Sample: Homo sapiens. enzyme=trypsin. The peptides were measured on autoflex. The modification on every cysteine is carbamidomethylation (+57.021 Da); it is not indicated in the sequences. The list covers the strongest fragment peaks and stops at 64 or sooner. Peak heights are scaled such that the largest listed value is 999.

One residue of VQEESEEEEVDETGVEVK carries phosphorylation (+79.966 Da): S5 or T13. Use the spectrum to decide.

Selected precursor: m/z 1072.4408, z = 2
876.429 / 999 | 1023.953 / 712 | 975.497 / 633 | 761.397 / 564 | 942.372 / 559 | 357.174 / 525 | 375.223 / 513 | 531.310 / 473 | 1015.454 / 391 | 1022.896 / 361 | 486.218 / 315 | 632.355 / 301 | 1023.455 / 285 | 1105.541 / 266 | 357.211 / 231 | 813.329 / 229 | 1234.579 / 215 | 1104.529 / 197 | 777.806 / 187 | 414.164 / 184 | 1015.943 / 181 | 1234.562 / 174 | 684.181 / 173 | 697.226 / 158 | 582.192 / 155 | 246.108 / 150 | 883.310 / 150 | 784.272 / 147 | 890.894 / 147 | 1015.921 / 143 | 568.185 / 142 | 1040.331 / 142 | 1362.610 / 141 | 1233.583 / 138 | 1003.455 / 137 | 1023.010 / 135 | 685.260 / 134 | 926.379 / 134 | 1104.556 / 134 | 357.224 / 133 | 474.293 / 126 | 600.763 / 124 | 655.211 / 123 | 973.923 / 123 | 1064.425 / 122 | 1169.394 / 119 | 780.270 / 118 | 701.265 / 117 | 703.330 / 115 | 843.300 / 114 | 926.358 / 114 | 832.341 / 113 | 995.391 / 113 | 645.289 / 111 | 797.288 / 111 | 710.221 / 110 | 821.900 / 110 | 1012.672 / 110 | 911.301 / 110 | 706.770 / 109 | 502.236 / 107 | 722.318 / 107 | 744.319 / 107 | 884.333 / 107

Site = S5; peptide = VQEES(+79.97)EEEEVDETGVEVK. Fits S5, not T13: y7 at 761.397, y8 at 876.429 and y9 at 975.497.

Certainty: 99%
Ions assigned: y3 375.223; y4 474.293; y5 531.310; y6 632.355; y7 761.397; y8 876.429; y9 975.497; y10 1104.529; y11 1233.583; y12 1362.610; y17²⁺ 1022.896; b3 357.174; b4 486.218; b7 911.301; b8 1040.331; b9 1169.394; y3-H2O 357.211; y17-H3PO4²⁺ 973.923; b7-H3PO4 813.329; b8-H3PO4 942.372; prec-H3PO4²⁺ 1023.455; y10 M+1 1105.541